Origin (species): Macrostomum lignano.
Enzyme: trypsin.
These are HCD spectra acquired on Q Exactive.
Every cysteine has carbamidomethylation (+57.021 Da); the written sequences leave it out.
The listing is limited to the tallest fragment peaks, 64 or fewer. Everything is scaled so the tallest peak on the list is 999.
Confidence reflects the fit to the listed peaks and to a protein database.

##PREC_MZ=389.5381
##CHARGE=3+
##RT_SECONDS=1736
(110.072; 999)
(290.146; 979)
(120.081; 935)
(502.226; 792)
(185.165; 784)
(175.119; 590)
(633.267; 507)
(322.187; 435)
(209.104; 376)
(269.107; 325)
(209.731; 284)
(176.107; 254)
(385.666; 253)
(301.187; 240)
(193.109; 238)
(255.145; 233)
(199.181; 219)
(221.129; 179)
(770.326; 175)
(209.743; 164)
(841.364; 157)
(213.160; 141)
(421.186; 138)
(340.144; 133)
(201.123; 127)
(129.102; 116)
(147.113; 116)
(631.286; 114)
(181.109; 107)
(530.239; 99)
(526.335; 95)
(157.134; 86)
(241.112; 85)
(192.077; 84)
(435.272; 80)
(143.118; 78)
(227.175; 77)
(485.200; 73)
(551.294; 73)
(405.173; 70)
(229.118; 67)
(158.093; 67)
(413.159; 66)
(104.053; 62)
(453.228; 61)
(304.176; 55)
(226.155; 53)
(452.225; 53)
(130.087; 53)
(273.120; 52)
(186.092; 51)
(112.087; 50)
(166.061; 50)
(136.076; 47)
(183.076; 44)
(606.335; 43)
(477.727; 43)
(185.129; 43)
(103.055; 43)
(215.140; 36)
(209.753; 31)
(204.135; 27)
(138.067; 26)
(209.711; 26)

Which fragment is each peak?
{"M immonium": 104.053, "H immonium": 110.072, "R-NH3 immonium": 112.087, "internal IA-CO": 157.134, "y1-NH3": 158.093, "y1": 175.119, "internal AH-CO": 181.109, "internal IA": 185.129, "a2": 185.165, "internal II-CO": 199.181, "internal AH": 209.104, "b2": 213.160, "internal II": 227.175, "internal HM-CO": 241.112, "internal HM": 269.107, "y2-NH3": 273.120, "y2": 290.146, "internal IAH": 322.187, "internal AHM": 340.144, "y6++": 385.666, "y3": 405.173, "y7++": 421.186, "internal IIAH": 435.272, "internal IAHM": 453.228, "y8++": 477.727, "y4-NH3": 485.200, "y4": 502.226, "y5": 633.267, "y6": 770.326, "y7": 841.364}

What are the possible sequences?
VIIAHMPDDR (confidence 0.99)

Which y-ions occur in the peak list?
y1, y2, y3, y4, y5, y6, y7 and y8.